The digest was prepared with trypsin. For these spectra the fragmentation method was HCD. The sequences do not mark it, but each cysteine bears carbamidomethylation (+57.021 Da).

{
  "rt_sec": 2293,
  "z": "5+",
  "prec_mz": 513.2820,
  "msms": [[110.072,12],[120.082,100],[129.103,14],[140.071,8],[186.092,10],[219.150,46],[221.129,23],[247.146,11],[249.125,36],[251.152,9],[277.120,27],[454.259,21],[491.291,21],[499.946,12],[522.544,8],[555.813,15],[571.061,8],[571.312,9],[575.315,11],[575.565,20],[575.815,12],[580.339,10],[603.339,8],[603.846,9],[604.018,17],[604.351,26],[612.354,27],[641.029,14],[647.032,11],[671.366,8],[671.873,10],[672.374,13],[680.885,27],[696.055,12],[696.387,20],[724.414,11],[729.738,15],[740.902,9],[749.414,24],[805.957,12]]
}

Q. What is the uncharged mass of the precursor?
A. 2561.374 Da, i.e. (m/z − 1.00728) × 5.

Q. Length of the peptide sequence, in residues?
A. 21 residues long.

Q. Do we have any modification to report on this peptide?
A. None.

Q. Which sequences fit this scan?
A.
1. VFETFEAKIHHLETRPAQRPR - 99%

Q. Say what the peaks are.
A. 110.07 [H immonium], 120.08 [F immonium], 219.15 [a2], 221.13 [internal TF-CO], 247.15 [b2], 249.13 [internal TF], 251.15 [internal IH], 277.12 [internal FE], 454.26 [y11^3], 491.29 [y8^2], 499.95 [y12^3], 555.81 [y9^2], 580.34 [y14^3], 603.85 [y10-NH3^2], 604.02 [y15^3], 604.35 [y15^3 M+1], 612.35 [y10^2], 647.03 [y16^3], 671.87 [y11-H2O^2], 672.37 [y11-NH3^2], 680.89 [y11^2], 696.06 [y17^3], 696.39 [y17^3 M+1], 729.74 [y18^3], 740.90 [y12-NH3^2], 749.41 [y12^2], 805.96 [y13^2]